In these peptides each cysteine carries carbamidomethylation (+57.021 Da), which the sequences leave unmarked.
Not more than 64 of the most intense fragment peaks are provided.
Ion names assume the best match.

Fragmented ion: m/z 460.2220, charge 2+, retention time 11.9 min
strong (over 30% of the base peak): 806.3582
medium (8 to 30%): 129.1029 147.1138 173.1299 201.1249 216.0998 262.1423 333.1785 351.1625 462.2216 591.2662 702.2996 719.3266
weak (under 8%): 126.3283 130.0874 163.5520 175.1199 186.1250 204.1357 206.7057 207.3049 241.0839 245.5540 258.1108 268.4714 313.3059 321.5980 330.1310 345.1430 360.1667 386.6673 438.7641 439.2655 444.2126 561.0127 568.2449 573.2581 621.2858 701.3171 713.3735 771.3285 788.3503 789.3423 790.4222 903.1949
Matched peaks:
y1: 147.1138
y2: 262.1423
y3: 333.1785
y4: 462.2216
y5: 591.2662
y6: 719.3266
y6++: 360.1667
y7: 806.3582
b2: 201.1249
y1-H2O: 129.1029
y1-NH3: 130.0874
y4-H2O: 444.2126
y5-H2O: 573.2581
y6-H2O: 701.3171
y6-NH3: 702.2996
y6-H2O++: 351.1625
y7-H2O: 788.3503
a2: 173.1299
SQ internal: 216.0998
QE internal: 258.1108
EEA internal: 330.1310
SQE internal: 345.1430
Peptide candidates:
1. ISQEEADK, near certain, 99%
PTMs: none; Monoisotopic mass: 918.4294 Da; Bond coverage: 7 of 7; Protein's organism: Trichoplusia ni; Neutral mass: 918.429 Da; Order taken from the database: none

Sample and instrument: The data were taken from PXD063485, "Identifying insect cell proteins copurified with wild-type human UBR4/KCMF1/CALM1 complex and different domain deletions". The sample was prepared from Trichoplusia ni. Recorded for this sample: strain: High Five cells; material: purified recombinant human UBR4/KCMF1/CALM1 complex with copurified insect proteins; extract: HisTrap affinity and size-exclusion purification. Protease: trypsin. Fragment spectra were generated by HCD and measured on Orbitrap Exploris 480.